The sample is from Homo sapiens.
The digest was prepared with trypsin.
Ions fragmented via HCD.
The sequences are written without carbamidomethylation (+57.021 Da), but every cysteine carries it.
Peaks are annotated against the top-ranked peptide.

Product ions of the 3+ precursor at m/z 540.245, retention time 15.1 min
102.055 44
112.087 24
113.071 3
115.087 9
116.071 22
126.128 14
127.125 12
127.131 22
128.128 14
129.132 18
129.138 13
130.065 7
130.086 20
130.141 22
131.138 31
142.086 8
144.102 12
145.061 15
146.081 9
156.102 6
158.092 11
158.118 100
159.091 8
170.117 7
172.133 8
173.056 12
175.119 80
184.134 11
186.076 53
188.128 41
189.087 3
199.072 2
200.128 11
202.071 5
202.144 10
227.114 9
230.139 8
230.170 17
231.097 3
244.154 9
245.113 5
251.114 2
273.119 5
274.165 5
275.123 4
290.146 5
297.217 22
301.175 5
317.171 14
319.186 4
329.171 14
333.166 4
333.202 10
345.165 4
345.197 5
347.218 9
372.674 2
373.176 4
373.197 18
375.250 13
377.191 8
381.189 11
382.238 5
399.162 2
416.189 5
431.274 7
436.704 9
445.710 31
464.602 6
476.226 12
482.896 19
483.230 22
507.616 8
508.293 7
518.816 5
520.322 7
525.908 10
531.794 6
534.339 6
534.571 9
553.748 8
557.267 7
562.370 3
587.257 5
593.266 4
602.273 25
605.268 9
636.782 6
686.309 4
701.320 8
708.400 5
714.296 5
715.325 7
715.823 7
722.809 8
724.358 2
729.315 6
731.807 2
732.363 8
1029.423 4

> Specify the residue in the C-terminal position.
That is arginine (R).

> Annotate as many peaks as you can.
y1 +R (175.119); y2 +D (290.146); y3 +W (476.226); y4 +E (605.268); y5^2 +R (381.189); y6^2 +E (445.710); y8^2 +SE (553.748); y9^2 +P (602.273); y11^3 +SR (482.896); b1 +[+43.0058]-E (173.056); b3 +SR (416.189); b6 +PSE (729.315); b11^2 (722.809); y1-NH3 (158.092); y2-NH3 (273.119); y4-H2O (587.257); y5-NH3^2 (372.674); y6-H2O^2 (436.704); y9-H2O^2 (593.266); y11-NH3^2 (715.325); b3-NH3 (399.162); b11-NH3^2 (714.296); a1 (145.061); a6 (701.320); prec-NH3^3 (534.571); imm(E) (102.055); imm(R-NH3) (112.087); imm(W) (159.091); y11^3 iso1 (483.230); y11-NH3^2 iso1 (715.823)

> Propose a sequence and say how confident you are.
* [+43.0058]-ESRPSEEREWDR (prob. 99%)